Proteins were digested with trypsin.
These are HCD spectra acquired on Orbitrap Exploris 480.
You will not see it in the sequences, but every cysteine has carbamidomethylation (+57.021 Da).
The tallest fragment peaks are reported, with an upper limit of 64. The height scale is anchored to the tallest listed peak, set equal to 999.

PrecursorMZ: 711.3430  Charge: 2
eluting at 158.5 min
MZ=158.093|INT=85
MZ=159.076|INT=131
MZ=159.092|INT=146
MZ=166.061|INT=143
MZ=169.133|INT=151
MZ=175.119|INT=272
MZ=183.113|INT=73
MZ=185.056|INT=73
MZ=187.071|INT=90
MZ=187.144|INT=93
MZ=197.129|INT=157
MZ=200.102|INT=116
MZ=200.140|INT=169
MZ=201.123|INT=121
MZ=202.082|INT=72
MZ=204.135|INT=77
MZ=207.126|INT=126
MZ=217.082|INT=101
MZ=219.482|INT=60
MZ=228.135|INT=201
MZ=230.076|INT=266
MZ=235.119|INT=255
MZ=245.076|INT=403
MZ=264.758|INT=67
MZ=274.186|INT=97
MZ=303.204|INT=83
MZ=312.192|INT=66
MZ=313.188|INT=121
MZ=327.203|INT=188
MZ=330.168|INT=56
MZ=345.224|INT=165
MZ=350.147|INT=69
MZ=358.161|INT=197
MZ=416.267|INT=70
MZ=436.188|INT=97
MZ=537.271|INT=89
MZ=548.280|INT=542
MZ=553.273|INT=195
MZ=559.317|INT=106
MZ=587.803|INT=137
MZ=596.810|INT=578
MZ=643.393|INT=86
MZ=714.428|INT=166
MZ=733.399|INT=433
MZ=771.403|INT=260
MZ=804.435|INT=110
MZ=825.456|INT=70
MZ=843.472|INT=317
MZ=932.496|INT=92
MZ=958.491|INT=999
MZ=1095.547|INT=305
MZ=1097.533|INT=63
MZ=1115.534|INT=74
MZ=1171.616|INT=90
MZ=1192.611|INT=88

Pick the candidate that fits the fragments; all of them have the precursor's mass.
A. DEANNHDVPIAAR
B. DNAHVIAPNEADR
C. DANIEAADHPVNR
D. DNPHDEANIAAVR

D

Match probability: 0.99
Identified fragments: 158.09 y1-NH3; 175.12 y1; 200.14 internal NI-CO; 202.08 a2; 207.13 internal PH-CO; 217.08 internal DE-CO; 228.14 internal NI; 230.08 b2; 235.12 internal PH; 245.08 internal DE; 274.19 y2; 345.22 y3; 350.15 internal PHD; 416.27 y4; 548.28 y10^2+; 587.80 y11-H2O^2+; 596.81 y11^2+; 643.39 y6; 714.43 y7; 825.46 y8-H2O; 843.47 y8; 958.49 y9; 1095.55 y10; 1192.61 y11